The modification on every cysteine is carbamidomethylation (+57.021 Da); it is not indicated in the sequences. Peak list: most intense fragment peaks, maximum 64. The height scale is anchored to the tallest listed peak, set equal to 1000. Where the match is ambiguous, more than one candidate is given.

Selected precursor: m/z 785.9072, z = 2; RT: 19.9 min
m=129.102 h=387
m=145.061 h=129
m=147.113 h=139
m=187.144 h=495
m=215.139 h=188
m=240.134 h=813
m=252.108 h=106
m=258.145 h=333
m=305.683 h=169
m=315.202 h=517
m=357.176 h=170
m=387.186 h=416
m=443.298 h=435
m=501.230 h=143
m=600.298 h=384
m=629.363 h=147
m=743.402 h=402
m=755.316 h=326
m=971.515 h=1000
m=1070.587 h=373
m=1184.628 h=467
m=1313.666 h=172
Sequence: [Carbamyl]-TLENVEVNGEKPAK [very likely]
Elemental formula: C66H111N19O25 | Share of listed intensity explained: 83% | Backbone bonds with an ion: 10 of 13 | Source protein: Peptidyl-prolyl cis-trans isomerase D (Ppid, Q9CR16) | Location: 161-174 | Observed mass: 1569.800 Da | Residues the ladder does not order: E6-V7, G9-E10, P12-A13
What each peak is: [(971.515, "y(9)"), (240.134, "b(2)-H2O"), (315.202, "y(3)"), (1184.628, "y(11)"), (443.298, "y(4)"), (387.186, "b(3)"), (743.402, "y(7)"), (129.102, "y(1)-H2O"), (600.298, "b(5)"), (1070.587, "y(10)"), (258.145, "b(2)"), (1313.666, "y(12)"), (357.176, "LEN internal"), (629.363, "y(6)"), (501.230, "b(4)"), (147.113, "y(1)"), (145.061, "b(1)")]

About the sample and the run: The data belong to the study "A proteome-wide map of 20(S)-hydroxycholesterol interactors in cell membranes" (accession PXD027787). Sample origin: Mus musculus. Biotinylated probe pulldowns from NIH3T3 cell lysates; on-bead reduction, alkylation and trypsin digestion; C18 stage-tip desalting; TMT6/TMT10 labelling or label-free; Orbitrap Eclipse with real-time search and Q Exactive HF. Conditions of this sample: strain: NIH3T3; material: cell lysate; extract: biotinylated 20(S)-hydroxycholesterol probe pulldown. Digestion of the proteins employed trypsin. Dissociation method: HCD.